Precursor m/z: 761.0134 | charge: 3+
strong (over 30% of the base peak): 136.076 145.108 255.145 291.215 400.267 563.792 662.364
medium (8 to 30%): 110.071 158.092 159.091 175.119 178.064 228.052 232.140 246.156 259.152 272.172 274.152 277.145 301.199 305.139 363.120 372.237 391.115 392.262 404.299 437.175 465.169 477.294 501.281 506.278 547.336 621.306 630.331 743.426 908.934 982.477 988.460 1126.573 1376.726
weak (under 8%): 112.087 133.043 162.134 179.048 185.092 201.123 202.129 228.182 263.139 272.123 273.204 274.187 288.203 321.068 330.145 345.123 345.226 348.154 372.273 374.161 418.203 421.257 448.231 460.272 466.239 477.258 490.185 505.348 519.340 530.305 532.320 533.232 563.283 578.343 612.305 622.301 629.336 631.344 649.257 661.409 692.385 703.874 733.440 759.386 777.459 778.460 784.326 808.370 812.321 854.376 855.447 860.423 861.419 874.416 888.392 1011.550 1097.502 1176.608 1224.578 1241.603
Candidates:
1. (itraq4)-C(cam)C(cam)PSYLDN(deam)DRYNTWK(itraq4) (high, 99%)
Formula: C93[13C]6H145N25[15N]2O31S2
Calculated mass: 2280.0183 Da
Precursor mass error: +0.0 ppm
Explained intensity: 39%
Cleavages seen: 12 of 14
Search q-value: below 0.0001
Fragment matches:
m/z 291.215: y1
m/z 477.294: y2
m/z 578.343: y3
m/z 692.385: y4
m/z 855.447: y5
m/z 1011.550: y6
m/z 506.278: y6²⁺
m/z 1126.573: y7
m/z 563.792: y7²⁺
m/z 1241.603: y8
m/z 621.306: y8²⁺
m/z 908.934: y13²⁺
m/z 305.139: b1
m/z 465.169: b2
m/z 649.257: b4
m/z 812.321: b5
m/z 273.204: y1-H2O
m/z 274.187: y1-NH3
m/z 460.272: y2-NH3
m/z 1224.578: y8-NH3
m/z 612.305: y8-H2O²⁺
m/z 277.145: a1
m/z 437.175: a2
m/z 784.326: a5
m/z 330.145: int PSY-H2O
m/z 345.123: int C(cam)PS
m/z 348.154: int PSY
m/z 112.087: immonium R-NH3
m/z 133.043: immonium C(cam)
m/z 136.076: immonium Y
m/z 159.091: immonium W
m/z 145.108: cleaved tag

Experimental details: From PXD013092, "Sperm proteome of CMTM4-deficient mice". The specimen is from Mus musculus. Recorded for this sample: material: sperm; itraq mix: Cmtm4 knockout and wild type. The digest was prepared with trypsin. Instrument of acquisition: Q Exactive.